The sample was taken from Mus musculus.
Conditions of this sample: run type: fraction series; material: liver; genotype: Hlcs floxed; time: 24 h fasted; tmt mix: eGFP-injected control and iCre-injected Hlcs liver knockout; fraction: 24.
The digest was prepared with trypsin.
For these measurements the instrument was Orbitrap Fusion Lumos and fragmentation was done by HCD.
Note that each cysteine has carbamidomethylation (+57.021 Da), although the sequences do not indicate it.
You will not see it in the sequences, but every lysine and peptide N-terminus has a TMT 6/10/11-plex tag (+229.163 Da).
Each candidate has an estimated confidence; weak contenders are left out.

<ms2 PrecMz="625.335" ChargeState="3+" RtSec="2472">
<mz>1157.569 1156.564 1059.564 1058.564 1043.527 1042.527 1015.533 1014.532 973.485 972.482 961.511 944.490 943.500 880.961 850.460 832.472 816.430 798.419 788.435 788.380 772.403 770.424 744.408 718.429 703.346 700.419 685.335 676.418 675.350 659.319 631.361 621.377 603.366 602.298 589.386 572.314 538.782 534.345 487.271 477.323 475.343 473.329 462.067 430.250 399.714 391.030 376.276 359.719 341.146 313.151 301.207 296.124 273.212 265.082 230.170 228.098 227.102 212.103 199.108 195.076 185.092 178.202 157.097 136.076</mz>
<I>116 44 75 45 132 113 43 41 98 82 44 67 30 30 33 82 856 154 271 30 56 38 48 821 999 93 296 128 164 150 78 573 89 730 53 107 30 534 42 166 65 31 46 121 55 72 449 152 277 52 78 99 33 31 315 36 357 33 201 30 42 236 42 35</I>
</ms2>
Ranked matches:
  AEGDTLPENPSGTK 0.99
Formula: C74[13C]8H134N18[15N]2O29 | Share of listed intensity explained: 81% | Bond coverage: 13 of 13 | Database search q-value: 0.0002 | Measured neutral mass: 1872.983 Da | Stretches of unproven order: none
Interpreted peaks: int(PS-CO) (157.097), int(PS) (185.092), int(PE-CO) (199.108), int(NP) (212.103), int(PE) (227.102), intact tag (230.170), a1 (273.212), b1 (301.207), int(PEN) (341.146), y5^2 (359.719), y1 (376.276), b2 (430.250), y2 (477.323), b3 (487.271), y3 (534.345), b4 (602.298), y4-H2O (603.366), y4 (621.377), a5 (675.350), b5-H2O (685.335), y5-H2O (700.419), b5 (703.346), y5 (718.429), a6 (788.435), b6-H2O (798.419), b6 (816.430), y6 (832.472), y7-H2O (943.500), y7-NH3 (944.490), y7 (961.511), a8 (1014.532), a8 13C (1015.533), b8 (1042.527), b8 13C (1043.527), y8 (1058.564), b9 (1156.564)